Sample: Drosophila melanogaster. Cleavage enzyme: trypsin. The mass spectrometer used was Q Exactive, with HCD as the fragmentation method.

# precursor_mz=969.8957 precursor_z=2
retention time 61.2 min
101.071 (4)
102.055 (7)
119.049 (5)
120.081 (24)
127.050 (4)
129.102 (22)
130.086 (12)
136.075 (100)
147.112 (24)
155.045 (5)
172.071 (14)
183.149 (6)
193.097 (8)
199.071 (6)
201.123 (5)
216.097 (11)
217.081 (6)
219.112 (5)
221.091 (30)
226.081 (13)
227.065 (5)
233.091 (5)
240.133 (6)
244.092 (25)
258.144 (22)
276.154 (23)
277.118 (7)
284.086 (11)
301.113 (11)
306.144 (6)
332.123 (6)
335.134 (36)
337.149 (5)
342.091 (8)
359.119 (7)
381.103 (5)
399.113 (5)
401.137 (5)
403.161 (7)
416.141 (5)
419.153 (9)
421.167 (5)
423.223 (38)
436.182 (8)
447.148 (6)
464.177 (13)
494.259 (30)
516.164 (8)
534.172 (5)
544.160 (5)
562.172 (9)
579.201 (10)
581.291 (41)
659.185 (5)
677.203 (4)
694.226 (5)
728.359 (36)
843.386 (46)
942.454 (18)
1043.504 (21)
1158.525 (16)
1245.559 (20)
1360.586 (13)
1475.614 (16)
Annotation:
y1 +K	147.112
y2 +E	276.154
y3 +F	423.223
y4 +A	494.259
y5 +S	581.291
y6 +F	728.359
y7 +D	843.386
y8 +V	942.454
y9 +T	1043.504
y10 +D	1158.525
y11 +S	1245.559
y12 +D	1360.586
y13 +D	1475.614
b2 +YG	221.091
b3 +N	335.134
b4 +E	464.177
b5 +D	579.201
b6 +D	694.226
y1-18	129.102
y1-17	130.086
y2-18	258.144
b4-17	447.148
b5-17	562.172
b6-17	677.203
a2	193.097
a4	436.182
int GN	172.071
int DT-18	199.071
int TV	201.123
int NE-28	216.097
int DT	217.081
int AF	219.112
int NE-18	226.081
int NE	244.092
int FE	277.118
int GNE	301.113
int FSA	306.144
int NED	359.119
int GNED	416.141
int DFSA	421.167
imm E	102.055
imm F	120.081
imm Y	136.075
Shortlist: {"YGNEDDSDTVDFSAFEK": "99%"}
Modifications: none; Monoisotopic mass: 1937.7803 Da; Precursor error: -1.8 ppm; Explained intensity: 86%; Bonds covered: 15 of 16; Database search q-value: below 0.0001; From protein: J domain-containing protein CG6693 (CG6693, Q9VGR7); Position in protein: 252-268; Taxon: Drosophila melanogaster; Order not shown by the fragments: Y1-G2